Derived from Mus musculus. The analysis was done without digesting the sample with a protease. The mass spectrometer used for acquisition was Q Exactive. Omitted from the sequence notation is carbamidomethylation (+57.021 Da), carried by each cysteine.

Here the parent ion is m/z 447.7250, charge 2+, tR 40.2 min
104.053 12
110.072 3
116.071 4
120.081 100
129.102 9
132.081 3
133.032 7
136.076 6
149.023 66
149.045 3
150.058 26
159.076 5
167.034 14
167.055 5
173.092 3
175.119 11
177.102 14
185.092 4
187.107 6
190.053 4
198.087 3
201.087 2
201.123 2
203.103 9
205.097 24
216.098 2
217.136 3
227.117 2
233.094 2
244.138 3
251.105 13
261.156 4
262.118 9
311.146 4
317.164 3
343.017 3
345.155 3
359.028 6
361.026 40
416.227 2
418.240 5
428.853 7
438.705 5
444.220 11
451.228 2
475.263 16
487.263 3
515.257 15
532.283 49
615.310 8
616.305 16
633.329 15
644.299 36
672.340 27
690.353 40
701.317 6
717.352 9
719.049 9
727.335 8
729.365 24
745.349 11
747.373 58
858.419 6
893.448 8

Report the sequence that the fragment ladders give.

The precursor at m/z 447.7250, charge 2+, has a neutral mass of 893.435 Da.

y series from the C-terminal end, starting value H2O + H+ (19.018):
y1 175.119: +156.101 = R
y(n) 418.240: +243.121 = a gap that could be D + K, or R + S
y(n) 475.263: +57.023 = G
y(n) 532.283: +57.020 = G
y(n) 633.329: +101.046 = T
y(n) 690.353: +57.024 = G
y(n) 747.373: +57.020 = G
Last y ion to MH+: 147.07 = F

From a start of one proton (1.007), the b ions read from the N-terminal end:
b2 205.097: +204.090 = a gap that could be F + G
b3 262.118: +57.021 = G

The steps fix FGGTGG[gap 243.121]R, where a mass stands for residues that they leave open.

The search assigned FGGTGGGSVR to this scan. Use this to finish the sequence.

243.121: GSV, 243.122 by calculation
Its calculated mass is 893.436 Da, and the precursor gives 893.435.

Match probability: 99%
Annotated peaks: F immonium 120.081; int(GT) 159.076; y1 175.119; a2 177.102; int(SV) 187.107; int(GGT-H2O) 198.087; b2 205.097; int(GGT) 216.098; b3 262.118; b4-H2O 345.155; y4 418.240; y5 475.263; y6-NH3 515.257; y6 532.283; y7-NH3 616.305; y7 633.329; y8-H2O 672.340; y8 690.353; y9-H2O 729.365; y9 747.373